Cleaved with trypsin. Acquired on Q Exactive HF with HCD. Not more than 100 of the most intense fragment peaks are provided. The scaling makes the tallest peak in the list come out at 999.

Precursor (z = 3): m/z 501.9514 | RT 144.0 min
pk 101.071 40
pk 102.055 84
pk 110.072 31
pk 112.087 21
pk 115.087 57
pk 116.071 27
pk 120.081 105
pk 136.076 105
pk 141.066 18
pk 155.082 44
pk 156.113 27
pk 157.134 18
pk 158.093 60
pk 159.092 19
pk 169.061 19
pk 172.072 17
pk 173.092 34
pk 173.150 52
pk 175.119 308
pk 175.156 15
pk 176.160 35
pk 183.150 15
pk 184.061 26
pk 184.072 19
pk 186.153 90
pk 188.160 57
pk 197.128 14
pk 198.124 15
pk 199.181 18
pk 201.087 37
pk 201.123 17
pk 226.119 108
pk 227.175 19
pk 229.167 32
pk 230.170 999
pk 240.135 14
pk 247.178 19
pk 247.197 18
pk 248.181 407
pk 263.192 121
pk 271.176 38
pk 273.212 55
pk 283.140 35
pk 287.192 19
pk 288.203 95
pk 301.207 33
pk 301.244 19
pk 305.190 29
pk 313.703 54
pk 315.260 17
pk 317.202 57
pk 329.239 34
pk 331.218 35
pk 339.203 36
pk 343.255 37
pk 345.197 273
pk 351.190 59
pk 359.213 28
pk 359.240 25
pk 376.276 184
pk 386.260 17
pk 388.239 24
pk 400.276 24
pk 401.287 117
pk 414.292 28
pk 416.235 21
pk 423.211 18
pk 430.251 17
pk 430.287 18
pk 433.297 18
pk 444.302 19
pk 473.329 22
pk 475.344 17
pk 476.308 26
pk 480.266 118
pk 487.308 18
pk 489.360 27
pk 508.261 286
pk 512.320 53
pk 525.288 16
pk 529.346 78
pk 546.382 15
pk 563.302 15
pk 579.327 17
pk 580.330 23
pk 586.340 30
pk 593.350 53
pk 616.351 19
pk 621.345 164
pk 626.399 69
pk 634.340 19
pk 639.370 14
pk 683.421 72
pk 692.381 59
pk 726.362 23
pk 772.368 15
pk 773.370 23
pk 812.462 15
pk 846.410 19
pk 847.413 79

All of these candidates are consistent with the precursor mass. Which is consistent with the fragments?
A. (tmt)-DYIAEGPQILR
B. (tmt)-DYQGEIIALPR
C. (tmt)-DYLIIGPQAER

(tmt)-DYIAEGPQILR, option A.

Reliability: near certain
Matched peaks: 175.119 y1, 288.203 y2, 401.287 y3, 529.346 y4, 626.399 y5, 313.703 y5(2+), 683.421 y6, 812.462 y7, 580.330 y10(2+), 345.197 b1, 508.261 b2, 621.345 b3, 692.381 b4, 158.093 y1-NH3, 271.176 y2-NH3, 512.320 y4-NH3, 305.190 y5-NH3(2+), 317.202 a1, 480.266 a2, 593.350 a3, 283.140 int(GPQ), 339.203 int(PQI), 101.071 immonium Q, 102.055 immonium E, 112.087 immonium R-NH3, 136.076 immonium Y, 230.170 intact tag